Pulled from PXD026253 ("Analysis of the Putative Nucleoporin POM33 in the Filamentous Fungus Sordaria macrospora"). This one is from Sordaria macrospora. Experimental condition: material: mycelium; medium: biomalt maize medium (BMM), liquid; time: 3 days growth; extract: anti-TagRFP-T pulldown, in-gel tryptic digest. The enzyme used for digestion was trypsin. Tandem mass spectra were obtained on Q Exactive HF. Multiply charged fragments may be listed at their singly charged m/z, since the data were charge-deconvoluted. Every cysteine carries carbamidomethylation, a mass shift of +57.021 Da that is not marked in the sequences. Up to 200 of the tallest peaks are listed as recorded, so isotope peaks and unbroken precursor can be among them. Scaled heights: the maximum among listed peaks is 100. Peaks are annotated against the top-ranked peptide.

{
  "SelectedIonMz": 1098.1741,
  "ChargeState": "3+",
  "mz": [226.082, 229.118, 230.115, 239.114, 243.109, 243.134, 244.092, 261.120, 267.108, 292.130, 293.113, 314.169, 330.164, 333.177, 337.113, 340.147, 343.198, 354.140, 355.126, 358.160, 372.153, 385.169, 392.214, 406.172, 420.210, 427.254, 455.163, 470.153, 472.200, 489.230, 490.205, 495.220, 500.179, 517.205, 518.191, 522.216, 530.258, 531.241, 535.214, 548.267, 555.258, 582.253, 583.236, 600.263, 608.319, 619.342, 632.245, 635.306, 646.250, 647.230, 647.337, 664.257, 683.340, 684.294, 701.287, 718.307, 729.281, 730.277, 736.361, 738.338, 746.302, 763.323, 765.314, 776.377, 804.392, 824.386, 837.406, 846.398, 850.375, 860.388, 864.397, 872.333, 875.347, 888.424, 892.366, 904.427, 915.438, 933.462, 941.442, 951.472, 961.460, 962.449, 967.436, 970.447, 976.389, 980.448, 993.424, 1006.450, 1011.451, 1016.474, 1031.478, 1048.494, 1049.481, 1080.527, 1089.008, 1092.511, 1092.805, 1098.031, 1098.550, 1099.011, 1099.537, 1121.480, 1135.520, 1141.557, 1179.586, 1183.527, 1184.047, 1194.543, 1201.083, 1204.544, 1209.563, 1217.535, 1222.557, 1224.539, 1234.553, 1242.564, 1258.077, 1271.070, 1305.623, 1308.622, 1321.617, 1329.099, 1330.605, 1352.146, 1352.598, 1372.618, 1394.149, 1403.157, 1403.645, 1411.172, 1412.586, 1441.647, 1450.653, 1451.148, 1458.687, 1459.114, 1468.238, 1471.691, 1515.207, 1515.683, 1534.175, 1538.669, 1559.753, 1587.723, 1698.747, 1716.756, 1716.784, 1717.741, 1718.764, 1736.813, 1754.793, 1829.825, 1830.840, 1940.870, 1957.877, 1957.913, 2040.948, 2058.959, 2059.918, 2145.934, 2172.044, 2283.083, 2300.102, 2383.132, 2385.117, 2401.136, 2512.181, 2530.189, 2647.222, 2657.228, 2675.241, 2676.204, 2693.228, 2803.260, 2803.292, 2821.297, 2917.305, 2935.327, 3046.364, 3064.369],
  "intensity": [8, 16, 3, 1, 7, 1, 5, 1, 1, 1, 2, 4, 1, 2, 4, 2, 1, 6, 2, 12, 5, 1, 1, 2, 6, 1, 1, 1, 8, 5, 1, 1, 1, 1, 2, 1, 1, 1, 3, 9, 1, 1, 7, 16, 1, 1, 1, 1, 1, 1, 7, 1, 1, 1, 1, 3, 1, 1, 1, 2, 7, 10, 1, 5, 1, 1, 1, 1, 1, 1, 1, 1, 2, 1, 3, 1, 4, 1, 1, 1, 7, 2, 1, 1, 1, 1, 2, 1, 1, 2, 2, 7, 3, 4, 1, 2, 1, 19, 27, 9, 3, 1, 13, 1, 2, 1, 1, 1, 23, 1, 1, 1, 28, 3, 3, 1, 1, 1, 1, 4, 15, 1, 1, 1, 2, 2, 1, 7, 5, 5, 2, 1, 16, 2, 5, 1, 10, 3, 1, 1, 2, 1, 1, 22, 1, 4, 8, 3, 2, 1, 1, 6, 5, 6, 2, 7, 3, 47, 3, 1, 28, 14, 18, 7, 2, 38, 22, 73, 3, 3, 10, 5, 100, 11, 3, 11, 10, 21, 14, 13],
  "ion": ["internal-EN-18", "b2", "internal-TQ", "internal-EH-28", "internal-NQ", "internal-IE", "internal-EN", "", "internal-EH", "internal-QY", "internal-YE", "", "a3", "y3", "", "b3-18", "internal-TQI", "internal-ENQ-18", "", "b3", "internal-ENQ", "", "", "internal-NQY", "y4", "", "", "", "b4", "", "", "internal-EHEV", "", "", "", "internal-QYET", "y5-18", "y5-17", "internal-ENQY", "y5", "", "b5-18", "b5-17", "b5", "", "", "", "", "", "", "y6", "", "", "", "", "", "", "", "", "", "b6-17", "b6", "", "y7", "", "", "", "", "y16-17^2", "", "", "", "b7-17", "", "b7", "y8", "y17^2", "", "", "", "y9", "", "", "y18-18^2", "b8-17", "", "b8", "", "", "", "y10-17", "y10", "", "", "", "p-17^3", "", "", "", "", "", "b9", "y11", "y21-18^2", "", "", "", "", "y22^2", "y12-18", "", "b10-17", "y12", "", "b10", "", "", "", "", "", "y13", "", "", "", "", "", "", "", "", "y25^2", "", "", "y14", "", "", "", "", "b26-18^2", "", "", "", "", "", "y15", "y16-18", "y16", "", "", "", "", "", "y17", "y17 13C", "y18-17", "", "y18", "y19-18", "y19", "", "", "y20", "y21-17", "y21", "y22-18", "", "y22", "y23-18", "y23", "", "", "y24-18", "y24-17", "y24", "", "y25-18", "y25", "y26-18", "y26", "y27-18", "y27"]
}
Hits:
  DIENQYETQITQIEHEVSSSGQEVQSS(+27.99)AK	80%
  DIENQYETQITQIEHEVSSSGQEVQS(+27.99)SAK	5%
Positional isomers that this scan does not fully resolve.
Protein: Keratin, type I cytoskeletal 9 (KRT9, P35527)
Protein positions: 340-368
Protein's organism: Homo sapiens
Measured neutral mass: 3291.500 Da